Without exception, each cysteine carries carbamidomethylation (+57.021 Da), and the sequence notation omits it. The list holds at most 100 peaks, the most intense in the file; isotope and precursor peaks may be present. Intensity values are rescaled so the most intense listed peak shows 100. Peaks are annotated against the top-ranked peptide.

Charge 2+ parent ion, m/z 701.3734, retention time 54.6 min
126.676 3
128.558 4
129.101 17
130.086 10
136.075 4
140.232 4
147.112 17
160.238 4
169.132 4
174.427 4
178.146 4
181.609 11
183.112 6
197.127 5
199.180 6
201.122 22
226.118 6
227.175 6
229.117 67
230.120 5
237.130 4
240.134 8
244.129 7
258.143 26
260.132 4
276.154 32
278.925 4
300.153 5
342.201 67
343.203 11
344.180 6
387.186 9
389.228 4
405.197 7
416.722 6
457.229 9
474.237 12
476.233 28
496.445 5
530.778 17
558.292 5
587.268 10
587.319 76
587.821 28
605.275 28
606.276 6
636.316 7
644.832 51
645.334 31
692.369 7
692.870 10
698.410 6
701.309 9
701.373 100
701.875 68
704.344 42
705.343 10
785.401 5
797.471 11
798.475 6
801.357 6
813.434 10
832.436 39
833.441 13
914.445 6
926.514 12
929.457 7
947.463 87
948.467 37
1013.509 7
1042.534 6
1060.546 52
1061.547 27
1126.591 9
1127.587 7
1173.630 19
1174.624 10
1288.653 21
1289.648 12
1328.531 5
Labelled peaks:
- y1 +K, 147.11
- y2 +E, 276.15
- y3 +E, 405.20
- y4 +A, 476.23
- y5 +E, 605.28
- y6 +V, 704.34
- y7 +K, 832.44
- y7++, 416.72
- y8 +D, 947.46
- y8++, 474.24
- y9 +L, 1060.55
- y9++, 530.78
- y10 +L, 1173.63
- y10++, 587.32
- y11 +D, 1288.65
- y11++, 644.83
- b2 +ID, 229.12
- b3 +L, 342.20
- b6 +LDK, 698.41
- b7 +V, 797.47
- b8 +E, 926.51
- b10 +AE, 1126.59
- y1-H2O, 129.10
- y1-NH3, 130.09
- y2-H2O, 258.14
- y3-H2O, 387.19
- y5-H2O, 587.27
- y8-H2O, 929.46
- y9-H2O, 1042.53
- y11-NH3++, 636.32
- a2, 201.12
- precursor-H2O++, 692.37
- precursor++, 701.37
- int. LL-CO, 199.18
- int. LL, 227.18
- int. DK, 244.13
- int. VEA, 300.15
- int. DLLD, 457.23
- b2 M+1, 230.12
- b3 M+1, 343.20
- y10++ M+1, 587.82
- y5 M+1, 606.28
- y11++ M+1, 645.33
- precursor-H2O++ M+1, 692.87
- precursor++ M+1, 701.88
- y6 M+1, 705.34
- b7 M+1, 798.48
- y7 M+1, 833.44
- y8 M+1, 948.47
- y9 M+1, 1061.55
- b10 M+1, 1127.59
- y10 M+1, 1174.62
- y11 M+1, 1289.65
Candidate: IDLLDKVEAEEK (prob. 0.99)
PTMs: none
Chemical formula: C61H104N14O23
Monoisotopic mass: 1400.7399 Da
Intensity explained: 89%
Residues whose order the peaks leave open: none

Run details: For digestion, trypsin was used. The peptide ions were fragmented by HCD; the mass spectrometer was Orbitrap Fusion Lumos.